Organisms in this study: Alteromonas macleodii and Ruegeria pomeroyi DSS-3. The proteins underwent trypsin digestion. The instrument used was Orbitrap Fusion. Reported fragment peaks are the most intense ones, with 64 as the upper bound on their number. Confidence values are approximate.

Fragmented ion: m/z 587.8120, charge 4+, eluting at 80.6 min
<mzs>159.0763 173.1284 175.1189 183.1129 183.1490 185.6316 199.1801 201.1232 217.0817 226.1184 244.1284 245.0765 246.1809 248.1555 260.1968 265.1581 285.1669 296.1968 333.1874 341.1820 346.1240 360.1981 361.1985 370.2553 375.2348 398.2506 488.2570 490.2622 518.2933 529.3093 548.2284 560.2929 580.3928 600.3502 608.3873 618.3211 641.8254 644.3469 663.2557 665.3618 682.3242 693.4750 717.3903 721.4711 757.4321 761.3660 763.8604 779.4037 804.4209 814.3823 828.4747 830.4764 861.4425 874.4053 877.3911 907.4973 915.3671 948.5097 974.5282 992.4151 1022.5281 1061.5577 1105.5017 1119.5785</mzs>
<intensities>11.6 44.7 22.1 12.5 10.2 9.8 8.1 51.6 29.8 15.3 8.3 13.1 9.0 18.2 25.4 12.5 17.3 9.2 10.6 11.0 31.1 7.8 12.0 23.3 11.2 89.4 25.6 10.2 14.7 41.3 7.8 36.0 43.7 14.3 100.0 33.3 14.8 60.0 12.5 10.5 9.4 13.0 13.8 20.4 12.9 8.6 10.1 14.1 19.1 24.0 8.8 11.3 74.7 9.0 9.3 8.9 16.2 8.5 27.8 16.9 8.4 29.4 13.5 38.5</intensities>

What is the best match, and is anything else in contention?
RQIPIITDEYPDKNFGSGAVK
Reliability: almost certain, 99%

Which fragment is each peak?
y2 246.1809, y6 518.2933, y7 665.3618, y7 2+ 333.1874, y8 779.4037, y9 907.4973, y10 1022.5281, y11 1119.5785, y11 2+ 560.2929, y12 2+ 641.8254, y14 2+ 763.8604, y15 2+ 814.3823, b2 285.1669, b3 398.2506, b4 2+ 248.1555, b5 608.3873, b6 721.4711, a3 370.2553, a5 580.3928, a6 693.4750, internal PDK 341.1820, internal TDE 346.1240

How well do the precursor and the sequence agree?
+0.7 ppm, based on a calculated m/z of 587.8116.